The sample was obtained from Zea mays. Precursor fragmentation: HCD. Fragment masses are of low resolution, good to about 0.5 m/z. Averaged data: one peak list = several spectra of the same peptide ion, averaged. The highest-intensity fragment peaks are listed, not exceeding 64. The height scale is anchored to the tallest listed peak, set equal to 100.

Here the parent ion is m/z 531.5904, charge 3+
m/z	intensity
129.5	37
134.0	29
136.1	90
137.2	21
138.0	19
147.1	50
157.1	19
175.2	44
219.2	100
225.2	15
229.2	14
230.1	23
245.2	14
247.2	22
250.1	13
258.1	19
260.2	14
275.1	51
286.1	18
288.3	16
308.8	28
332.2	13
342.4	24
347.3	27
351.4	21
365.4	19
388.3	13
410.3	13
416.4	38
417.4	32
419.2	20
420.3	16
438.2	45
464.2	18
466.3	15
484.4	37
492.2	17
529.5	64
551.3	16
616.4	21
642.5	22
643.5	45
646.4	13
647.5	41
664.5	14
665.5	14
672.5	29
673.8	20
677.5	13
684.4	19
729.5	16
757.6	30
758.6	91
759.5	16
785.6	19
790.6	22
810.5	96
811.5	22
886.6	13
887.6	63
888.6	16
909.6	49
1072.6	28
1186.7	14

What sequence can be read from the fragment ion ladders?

Precursor record: m/z 531.5904 | charge 3+ | neutral mass 1591.749 Da.

y series read C-terminus first; origin at water plus a proton (19.018):
y1 147.1: +128.1 = K/Q
y2 260.2: +113.1 = L/I
y3 347.3: +87.1 = S
y4 484.4: +137.1 = H
y5 647.5: +163.1 = Y
y6 810.5: +163.0 = Y
y7 909.6: +99.1 = V
y8 1072.6: +163.0 = Y
y9 1186.7: +114.1 = N
Going from the last y ion to the whole peptide (MH+): 406.1 = unidentified residues

Start at 1.007 (a proton) and follow the b series from the N-terminus:
b2 247.2: +246.2 = perhaps D + M, or F + V, or M(+15.99) + V (order unknown)
b(n) 684.4: +437.2 = unidentified residues

Given the precursor mass, the b ion at 247.2 and the y ion at 1186.7 break bonds that are 159.9 apart: perhaps C + G (order unknown)

That gives (246.2 Da)(159.9 Da)NYVYYHSL(K/Q); these steps do not settle the rest. Any L could be I.

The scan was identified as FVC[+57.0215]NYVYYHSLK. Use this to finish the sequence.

FV weighs 246.137, for the gap of 246.2.
C[+57.0215] weighs 160.031, for the gap of 159.9.
Total: 1591.749 Da calculated, 1591.749 Da from the precursor.

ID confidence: 99%
Fragment matches: 147.1 is y1, 260.2 is y2, 347.3 is y3, 484.4 is y4, 647.5 is y5, 810.5 is y6, 909.6 is y7, 1072.6 is y8, 1186.7 is y9, 673.8 is y10^2, 247.2 is b2, 684.4 is b5, 466.3 is y4-H2O, 229.2 is b2-H2O, 219.2 is a2, 136.1 is imm(Y), 811.5 is y6 isotope